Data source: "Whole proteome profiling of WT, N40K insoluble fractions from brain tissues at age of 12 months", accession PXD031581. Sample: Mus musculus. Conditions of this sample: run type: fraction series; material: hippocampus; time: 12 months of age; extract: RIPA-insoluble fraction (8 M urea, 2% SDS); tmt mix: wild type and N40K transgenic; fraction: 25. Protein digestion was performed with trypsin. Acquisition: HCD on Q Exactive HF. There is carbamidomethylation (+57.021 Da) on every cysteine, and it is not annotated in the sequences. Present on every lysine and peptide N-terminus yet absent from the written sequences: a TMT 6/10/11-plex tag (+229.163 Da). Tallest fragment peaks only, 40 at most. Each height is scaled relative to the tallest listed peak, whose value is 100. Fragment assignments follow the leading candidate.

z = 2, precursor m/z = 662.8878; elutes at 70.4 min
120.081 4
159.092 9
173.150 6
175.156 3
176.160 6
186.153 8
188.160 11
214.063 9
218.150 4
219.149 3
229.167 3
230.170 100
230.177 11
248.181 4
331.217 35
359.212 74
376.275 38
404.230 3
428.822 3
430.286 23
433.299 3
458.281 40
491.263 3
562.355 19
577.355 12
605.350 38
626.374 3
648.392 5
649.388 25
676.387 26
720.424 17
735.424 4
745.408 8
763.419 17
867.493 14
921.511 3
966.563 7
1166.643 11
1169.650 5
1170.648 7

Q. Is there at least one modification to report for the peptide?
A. No, there is none to report.

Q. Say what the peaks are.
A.
y1+	376.275
y2+	562.355
y3+	649.388
y4+	720.424
y5+	867.493
y6+	966.563
b1+	359.212
b2+	458.281
b3+	605.350
b4+	676.387
b5+	763.419
b5-H2O+	745.408
a1+	331.217
a2+	430.286
a3+	577.355
a4+	648.392
a5+	735.424
imm(F)	120.081
imm(W)	159.092
intact tag	230.170

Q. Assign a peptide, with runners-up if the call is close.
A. EVFASWK
Reliability: confident, 99%